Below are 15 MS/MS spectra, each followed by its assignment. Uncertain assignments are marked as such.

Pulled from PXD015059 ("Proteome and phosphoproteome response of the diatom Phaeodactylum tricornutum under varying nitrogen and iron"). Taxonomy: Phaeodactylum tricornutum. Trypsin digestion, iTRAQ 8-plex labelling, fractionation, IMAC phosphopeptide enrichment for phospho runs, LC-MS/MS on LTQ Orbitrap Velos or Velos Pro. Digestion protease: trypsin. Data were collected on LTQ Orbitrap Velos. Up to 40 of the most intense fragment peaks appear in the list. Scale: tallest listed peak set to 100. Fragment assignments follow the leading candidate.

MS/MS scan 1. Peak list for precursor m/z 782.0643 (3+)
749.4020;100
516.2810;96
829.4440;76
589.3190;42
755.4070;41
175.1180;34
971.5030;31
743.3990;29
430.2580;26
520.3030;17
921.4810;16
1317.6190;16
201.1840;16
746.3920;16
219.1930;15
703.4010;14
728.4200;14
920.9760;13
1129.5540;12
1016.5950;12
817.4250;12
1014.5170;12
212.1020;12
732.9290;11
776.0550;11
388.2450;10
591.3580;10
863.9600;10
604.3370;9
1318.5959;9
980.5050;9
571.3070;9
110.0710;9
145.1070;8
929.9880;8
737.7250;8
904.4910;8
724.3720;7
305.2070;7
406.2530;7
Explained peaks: y1 at 175.1180 | y6 at 604.3370 | y7 at 703.4010 | y8^2 at 430.2580 | y10^2 at 516.2810 | y14^2 at 724.3720 | y16^2 at 829.4440 | b1 at 406.2530 | b2 at 520.3030 | y10-NH3 at 1014.5170 | y11-NH3 at 1129.5540 | y17-H3PO4^2 at 863.9600 | y18-H3PO4^2 at 920.9760 | b3-H3PO4 at 589.3190 | precursor-H3PO4^3 at 749.4020 | precursor-H2O^3 at 776.0550 | y18-H3PO4^2 M+1 at 921.4810
Call: (+304.21)-TNS(+79.97)PITSIDGDRVASSLAR
Estimated confidence: secure, 99%

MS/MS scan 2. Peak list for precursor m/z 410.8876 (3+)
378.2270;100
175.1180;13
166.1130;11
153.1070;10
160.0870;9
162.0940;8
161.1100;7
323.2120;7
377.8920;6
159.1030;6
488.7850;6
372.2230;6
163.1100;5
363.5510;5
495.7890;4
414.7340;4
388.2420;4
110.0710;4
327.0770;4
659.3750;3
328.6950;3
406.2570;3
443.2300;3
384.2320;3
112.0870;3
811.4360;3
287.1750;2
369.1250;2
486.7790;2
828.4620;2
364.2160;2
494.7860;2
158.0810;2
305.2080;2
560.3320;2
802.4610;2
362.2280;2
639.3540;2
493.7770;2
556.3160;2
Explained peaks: y1 at 175.1180 | y2^2 at 166.1130 | y4^2 at 287.1750 | b1 at 406.2570 | y3-NH3 at 443.2300 | y4-NH3 at 556.3160 | y5-H3PO4^2 at 328.6950 | y6-H3PO4^2 at 364.2160 | b3-H3PO4 at 560.3320 | b5-H3PO4 at 802.4610 | precursor-H3PO4^3 at 378.2270 | imm(R-NH3) at 112.0870
Call: (+304.21)-TAT(+79.97)LERR
Estimated confidence: secure, 98%

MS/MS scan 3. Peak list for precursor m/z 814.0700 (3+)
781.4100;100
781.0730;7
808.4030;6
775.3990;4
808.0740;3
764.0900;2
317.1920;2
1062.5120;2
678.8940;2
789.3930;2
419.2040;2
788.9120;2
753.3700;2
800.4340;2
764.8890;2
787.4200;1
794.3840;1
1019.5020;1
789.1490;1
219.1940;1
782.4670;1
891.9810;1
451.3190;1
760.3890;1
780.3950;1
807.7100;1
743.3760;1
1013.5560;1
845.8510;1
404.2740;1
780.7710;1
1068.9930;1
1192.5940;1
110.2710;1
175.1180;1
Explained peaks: y1 at 175.1180 | y3 at 317.1920 | b6^2 at 678.8940 | b8^2 at 800.4340 | b12^2 at 1062.5120 | precursor-H3PO4^3 at 781.4100 | precursor-H2O^3 at 808.0740 | precursor-NH3^3 at 808.4030
Call: (+304.21)-K(+304.21)TSFFHNELS(+79.97)EDAAR
Estimated confidence: probable, 90%

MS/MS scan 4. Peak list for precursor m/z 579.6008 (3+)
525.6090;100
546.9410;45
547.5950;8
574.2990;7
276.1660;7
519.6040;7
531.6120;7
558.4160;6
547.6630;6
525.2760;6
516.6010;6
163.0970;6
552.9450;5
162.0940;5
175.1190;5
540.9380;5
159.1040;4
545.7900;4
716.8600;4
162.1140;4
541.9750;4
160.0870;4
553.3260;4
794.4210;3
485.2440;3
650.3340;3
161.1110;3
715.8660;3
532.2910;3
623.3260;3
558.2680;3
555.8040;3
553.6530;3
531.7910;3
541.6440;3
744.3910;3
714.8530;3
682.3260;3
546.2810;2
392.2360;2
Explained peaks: y1 at 175.1190 | y2 at 276.1660 | b8^2 at 545.7900 | b9^2 at 574.2990 | b5-NH3 at 744.3910 | b11-H3PO4^2 at 682.3260 | precursor-H3PO4^3 at 546.9410 | precursor-CH4SO^3 at 558.2680
Call: (+304.21)-ERGGGLSEGM(+15.99)S(+79.97)TR
Estimated confidence: favoured, 80%
Runners-up: something unlisted (outside chance, 20%)

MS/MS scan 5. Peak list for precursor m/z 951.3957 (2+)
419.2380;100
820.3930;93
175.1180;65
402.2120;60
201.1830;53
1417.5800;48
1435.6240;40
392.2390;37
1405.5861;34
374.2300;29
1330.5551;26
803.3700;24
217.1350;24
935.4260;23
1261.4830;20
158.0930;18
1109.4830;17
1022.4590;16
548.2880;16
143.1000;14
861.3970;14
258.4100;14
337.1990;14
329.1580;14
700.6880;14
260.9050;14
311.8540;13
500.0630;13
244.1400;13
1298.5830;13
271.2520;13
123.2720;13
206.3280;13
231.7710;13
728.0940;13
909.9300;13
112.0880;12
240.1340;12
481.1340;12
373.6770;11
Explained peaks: y1 at 175.1180 | y3 at 419.2380 | y4 at 548.2880 | y7 at 820.3930 | y8 at 935.4260 | y9 at 1022.4590 | y10 at 1109.4830 | b1 at 392.2390 | y1-NH3 at 158.0930 | y3-NH3 at 402.2120 | y7-NH3 at 803.3700 | imm(R-NH3) at 112.0880
Call: (+304.21)-SSS(+79.97)M(+15.99)SSDQSGEPFR
Estimated confidence: uncertain, 55%
Runners-up: (+304.21)-SS(+79.97)SM(+15.99)SSDQSGEPFR (outside chance, 25%); (+304.21)-S(+79.97)SSM(+15.99)SSDQSGEPFR (outside chance, 15%)
Positional isomers that this scan does not fully resolve.

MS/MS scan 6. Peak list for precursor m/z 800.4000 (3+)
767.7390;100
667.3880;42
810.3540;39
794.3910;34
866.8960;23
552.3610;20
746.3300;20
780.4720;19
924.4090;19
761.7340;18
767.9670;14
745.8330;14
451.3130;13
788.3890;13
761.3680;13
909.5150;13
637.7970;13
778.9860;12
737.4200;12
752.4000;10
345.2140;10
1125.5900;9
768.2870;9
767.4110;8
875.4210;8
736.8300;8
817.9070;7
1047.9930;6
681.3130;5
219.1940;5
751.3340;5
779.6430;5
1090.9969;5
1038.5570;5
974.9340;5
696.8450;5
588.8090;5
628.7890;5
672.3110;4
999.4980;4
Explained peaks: y1 at 451.3130 | y2 at 552.3610 | y3 at 667.3880 | y4 at 780.4720 | y5 at 909.5150 | y6 at 1038.5570 | y7 at 1125.5900 | b3^2 at 345.2140 | b8^2 at 637.7970 | b9^2 at 681.3130 | b10^2 at 745.8330 | b11^2 at 810.3540 | b12^2 at 866.8960 | b13^2 at 924.4090 | b14^2 at 974.9340 | b8-H3PO4^2 at 588.8090 | b8-H2O^2 at 628.7890 | b9-H2O^2 at 672.3110 | b10-H3PO4^2 at 696.8450 | b10-H2O^2 at 736.8300 | b11-H3PO4^2 at 761.3680 | b12-H3PO4^2 at 817.9070 | b13-H3PO4^2 at 875.4210 | precursor-H3PO4^3 at 767.7390 | precursor-H2O^3 at 794.3910 | b10^2 M+1 at 746.3300
Call: (+304.21)-RLDSTS(+79.97)TESEEIDTK(+304.21)
Estimated confidence: uncertain, 45%
Runners-up: (+304.21)-RLDSTST(+79.97)ESEEIDTK(+304.21) (outside chance, 20%); (+304.21)-RLDS(+79.97)TSTESEEIDTK(+304.21) (outside chance, 20%); (+304.21)-RLDST(+79.97)STESEEIDTK(+304.21) (outside chance, 15%)
Positional isomers that this scan does not fully resolve.

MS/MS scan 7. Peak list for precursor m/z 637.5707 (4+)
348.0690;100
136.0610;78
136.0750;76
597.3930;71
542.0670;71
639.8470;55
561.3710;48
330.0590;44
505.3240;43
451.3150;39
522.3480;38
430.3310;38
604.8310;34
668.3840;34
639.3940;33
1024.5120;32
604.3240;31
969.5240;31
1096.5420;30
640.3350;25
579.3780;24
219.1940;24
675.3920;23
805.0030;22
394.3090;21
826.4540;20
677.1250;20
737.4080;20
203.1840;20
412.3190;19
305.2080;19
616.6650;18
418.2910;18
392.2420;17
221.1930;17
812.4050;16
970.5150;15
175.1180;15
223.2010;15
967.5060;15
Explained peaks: y1 at 451.3150 | y3 at 639.3940 | y9^2 at 604.3240 | y10^2 at 639.8470 | b1 at 392.2420 | b2 at 505.3240 | b3 at 668.3840 | b5 at 826.4540 | y13-H3PO4^2 at 812.4050 | b4-H2O at 737.4080 | b7-H3PO4 at 1024.5120 | imm(Y) at 136.0750 | cleaved tag at 305.2080 | y9^2 M+1 at 604.8310
Call: (+304.21)-SLYSAES(+79.97)FASSASHVSTK(+304.21)
Estimated confidence: favoured, 75%
Runners-up: (+304.21)-SLYS(+79.97)AESFASSASHVSTK(+304.21) (outside chance, 20%)
Positional isomers that this scan does not fully resolve.

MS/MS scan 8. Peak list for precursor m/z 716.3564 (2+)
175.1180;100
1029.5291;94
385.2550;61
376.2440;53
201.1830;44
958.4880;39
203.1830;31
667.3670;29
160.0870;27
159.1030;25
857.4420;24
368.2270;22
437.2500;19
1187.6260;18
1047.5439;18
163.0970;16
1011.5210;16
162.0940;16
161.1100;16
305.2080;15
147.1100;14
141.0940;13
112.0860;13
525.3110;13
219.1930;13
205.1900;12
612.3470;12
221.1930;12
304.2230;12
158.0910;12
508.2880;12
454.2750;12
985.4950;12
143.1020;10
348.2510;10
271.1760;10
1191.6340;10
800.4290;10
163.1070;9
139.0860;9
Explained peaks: y1 at 175.1180 | y3 at 385.2550 | b1 at 376.2440 | y1-NH3 at 158.0910 | y2-NH3 at 271.1760 | y3-NH3 at 368.2270 | y4-H3PO4 at 454.2750 | y5-H3PO4 at 525.3110 | y6-H3PO4 at 612.3470 | y8-H3PO4 at 800.4290 | y9-H3PO4 at 857.4420 | y10-H3PO4 at 958.4880 | a1 at 348.2510 | precursor-H3PO4^2 at 667.3670 | imm(R-NH3) at 112.0860
Call: (+304.21)-ATGSTSAS(+79.97)PLR
Estimated confidence: secure, 98%

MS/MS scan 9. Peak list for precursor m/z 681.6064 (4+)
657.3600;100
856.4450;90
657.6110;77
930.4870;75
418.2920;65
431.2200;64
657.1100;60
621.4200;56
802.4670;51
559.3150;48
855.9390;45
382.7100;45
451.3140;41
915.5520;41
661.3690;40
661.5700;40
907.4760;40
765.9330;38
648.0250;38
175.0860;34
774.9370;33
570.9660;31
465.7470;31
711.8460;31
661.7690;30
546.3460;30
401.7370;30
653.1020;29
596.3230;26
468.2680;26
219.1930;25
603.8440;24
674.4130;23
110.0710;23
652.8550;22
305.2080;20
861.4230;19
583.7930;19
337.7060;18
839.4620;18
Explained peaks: y4 at 468.2680 | y5 at 596.3230 | y7^2 at 382.7100 | b1 at 418.2920 | b2 at 546.3460 | b3 at 674.4130 | b4 at 802.4670 | b5 at 915.5520 | b8^2 at 603.8440 | b11^2 at 774.9370 | y9-H3PO4 at 930.4870 | y9-H3PO4^2 at 465.7470 | y16-H3PO4^2 at 855.9390 | b11-H2O^2 at 765.9330 | b12-H2O^2 at 839.4620 | precursor-H3PO4^4 at 657.1100 | imm(H) at 110.0710 | cleaved tag at 305.2080 | precursor-H3PO4^4 M+1 at 657.3600 | precursor-H3PO4^4 M+2 at 657.6110 | y16-H3PO4^2 M+1 at 856.4450
Call: (+304.21)-IQQQLPGHLQTFPS(+79.97)PAQHGVR
Estimated confidence: secure, 99%

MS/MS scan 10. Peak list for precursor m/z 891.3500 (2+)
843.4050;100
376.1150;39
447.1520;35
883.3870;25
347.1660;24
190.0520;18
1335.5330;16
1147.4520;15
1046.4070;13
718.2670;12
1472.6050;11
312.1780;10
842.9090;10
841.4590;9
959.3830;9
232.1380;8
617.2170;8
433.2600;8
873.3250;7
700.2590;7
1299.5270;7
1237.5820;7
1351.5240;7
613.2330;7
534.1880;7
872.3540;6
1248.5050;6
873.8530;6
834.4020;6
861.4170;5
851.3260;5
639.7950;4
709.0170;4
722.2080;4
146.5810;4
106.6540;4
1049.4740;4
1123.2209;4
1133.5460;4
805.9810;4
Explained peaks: y2 at 232.1380 | y3 at 347.1660 | y5 at 613.2330 | y6 at 700.2590 | y8 at 872.3540 | y9 at 959.3830 | y10 at 1046.4070 | y11 at 1147.4520 | y12 at 1248.5050 | y13 at 1335.5330 | b1 at 190.0520 | b3 at 376.1150 | b4 at 447.1520 | b5 at 534.1880 | y11-H3PO4 at 1049.4740 | b6-H2O at 617.2170 | b7-H2O at 718.2670
Call: (+42.01)-M(+15.99)EGASTTSSATSS(+79.97)VDGR
Estimated confidence: favoured, 70%
Runners-up: (+42.01)-M(+15.99)EGASTTSSATS(+79.97)SVDGR (outside chance, 25%)
Positional isomers that this scan does not fully resolve.

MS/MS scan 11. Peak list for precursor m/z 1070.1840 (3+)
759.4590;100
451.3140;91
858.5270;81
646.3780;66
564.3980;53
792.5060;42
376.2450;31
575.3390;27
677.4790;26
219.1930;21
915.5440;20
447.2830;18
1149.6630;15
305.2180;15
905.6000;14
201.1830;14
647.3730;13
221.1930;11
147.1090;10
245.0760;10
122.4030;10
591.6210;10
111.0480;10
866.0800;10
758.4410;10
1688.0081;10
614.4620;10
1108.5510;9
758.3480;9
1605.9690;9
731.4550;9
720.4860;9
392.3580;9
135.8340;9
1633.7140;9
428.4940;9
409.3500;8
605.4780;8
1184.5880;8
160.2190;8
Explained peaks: y1 at 451.3140 | y2 at 564.3980 | y3 at 677.4790 | y4 at 792.5060 | y5 at 905.6000 | y7 at 1149.6630 | b1 at 376.2450 | b2 at 447.2830 | b3 at 575.3390 | b4 at 646.3780 | b5 at 759.4590 | b6 at 858.5270 | b7 at 915.5440 | internal-ED at 245.0760
Call: (+304.21)-AAQAIVGS(+79.97)EDGSDVEDMDEIDLLK(+304.21)
Estimated confidence: favoured, 65%
Runners-up: (+304.21)-AAQAIVGSEDGS(+79.97)DVEDMDEIDLLK(+304.21) (outside chance, 35%)
Positional isomers that this scan does not fully resolve.

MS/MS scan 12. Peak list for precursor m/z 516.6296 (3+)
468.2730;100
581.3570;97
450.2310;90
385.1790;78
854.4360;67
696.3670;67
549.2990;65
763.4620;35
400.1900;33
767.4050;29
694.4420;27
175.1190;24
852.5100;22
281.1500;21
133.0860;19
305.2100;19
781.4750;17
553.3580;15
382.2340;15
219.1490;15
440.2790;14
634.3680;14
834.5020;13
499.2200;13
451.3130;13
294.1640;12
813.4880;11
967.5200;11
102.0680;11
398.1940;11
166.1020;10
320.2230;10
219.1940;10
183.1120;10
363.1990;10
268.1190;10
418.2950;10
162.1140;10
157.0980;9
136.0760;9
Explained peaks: y1 at 175.1190 | y3 at 363.1990 | y4 at 450.2310 | y5 at 549.2990 | y6 at 696.3670 | y7 at 767.4050 | y8 at 854.4360 | y9 at 967.5200 | b1 at 468.2730 | b2 at 581.3570 | b3 at 694.4420 | b4 at 781.4750 | b5 at 852.5100 | b4-H2O at 763.4620 | b5-H2O at 834.5020 | a1 at 440.2790 | imm(Y) at 136.0760 | cleaved tag at 305.2100
Call: (+304.21)-YLLSAFVSSTR
Estimated confidence: secure, 99%

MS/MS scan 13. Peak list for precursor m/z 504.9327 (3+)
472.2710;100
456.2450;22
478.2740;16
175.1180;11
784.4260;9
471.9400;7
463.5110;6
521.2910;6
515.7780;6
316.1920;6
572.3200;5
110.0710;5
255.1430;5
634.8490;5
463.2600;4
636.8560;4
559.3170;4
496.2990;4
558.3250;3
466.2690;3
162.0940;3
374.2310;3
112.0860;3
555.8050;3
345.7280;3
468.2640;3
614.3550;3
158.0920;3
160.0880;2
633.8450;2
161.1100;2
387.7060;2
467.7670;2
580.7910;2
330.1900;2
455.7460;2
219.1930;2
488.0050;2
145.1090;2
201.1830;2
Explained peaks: y1 at 175.1180 | y5 at 559.3170 | y7 at 784.4260 | y9^2 at 521.2910 | y1-NH3 at 158.0920 | y2-NH3 at 255.1430 | b3-H3PO4^2 at 316.1920 | b7-H3PO4^2 at 515.7780 | b8-H3PO4^2 at 572.3200 | precursor-H3PO4^3 at 472.2710 | imm(R-NH3) at 112.0860
Call: (+304.21)-S(+79.97)TRPQSSLPR
Estimated confidence: probable, 90%
Runners-up: (+304.21)-ST(+79.97)RPQSSLPR (outside chance, 5%)
Positional isomers that this scan does not fully resolve.

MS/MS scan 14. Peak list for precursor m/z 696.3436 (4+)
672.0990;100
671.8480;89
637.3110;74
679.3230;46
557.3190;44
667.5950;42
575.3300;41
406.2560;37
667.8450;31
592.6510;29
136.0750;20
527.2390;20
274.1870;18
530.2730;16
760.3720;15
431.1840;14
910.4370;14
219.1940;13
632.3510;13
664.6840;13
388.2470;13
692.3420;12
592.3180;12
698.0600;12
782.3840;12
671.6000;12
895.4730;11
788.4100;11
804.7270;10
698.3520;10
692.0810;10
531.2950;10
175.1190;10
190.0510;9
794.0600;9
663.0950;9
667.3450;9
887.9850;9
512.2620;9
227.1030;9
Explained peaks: y1 at 175.1190 | y2 at 274.1870 | y4 at 531.2950 | y6 at 782.3840 | y7 at 895.4730 | y8^2 at 512.2620 | b1 at 406.2560 | b3 at 632.3510 | b5 at 910.4370 | b14^3 at 794.0600 | y12-H3PO4^2 at 887.9850 | precursor-H3PO4^4 at 671.8480 | precursor-NH3^4 at 692.0810 | imm(Y) at 136.0750 | precursor-H3PO4^4 M+1 at 672.0990
Call: (+304.21)-TPEYDYS(+79.97)K(+304.21)SQLNHQEVR
Estimated confidence: uncertain, 40%
Runners-up: (+304.21)-TPEYDYSK(+304.21)S(+79.97)QLNHQEVR (outside chance, 35%); (+304.21)-TPEYDY(+79.97)SK(+304.21)SQLNHQEVR (outside chance, 20%)
Positional isomers that this scan does not fully resolve.

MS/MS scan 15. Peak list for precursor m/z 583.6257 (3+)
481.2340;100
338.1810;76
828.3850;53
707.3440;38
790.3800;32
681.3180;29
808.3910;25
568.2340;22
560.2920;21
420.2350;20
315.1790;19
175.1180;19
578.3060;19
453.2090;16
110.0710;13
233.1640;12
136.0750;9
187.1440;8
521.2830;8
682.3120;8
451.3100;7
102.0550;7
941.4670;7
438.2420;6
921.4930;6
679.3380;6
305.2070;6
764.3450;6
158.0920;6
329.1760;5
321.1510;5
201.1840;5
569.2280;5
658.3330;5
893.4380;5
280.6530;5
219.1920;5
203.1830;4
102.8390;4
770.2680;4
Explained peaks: y1 at 175.1180 | y2 at 338.1810 | y3 at 453.2090 | y4 at 568.2340 | y5 at 681.3180 | y6 at 828.3850 | y7 at 941.4670 | b1 at 420.2350 | b2 at 521.2830 | b3 at 578.3060 | b4 at 707.3440 | b5 at 808.3910 | y1-NH3 at 158.0920 | y2-NH3 at 321.1510 | b3-H2O at 560.2920 | b5-H2O at 790.3800 | imm(E) at 102.0550 | imm(Y) at 136.0750
Call: (+304.21)-DTGETIFIDDYR
Estimated confidence: secure, 99%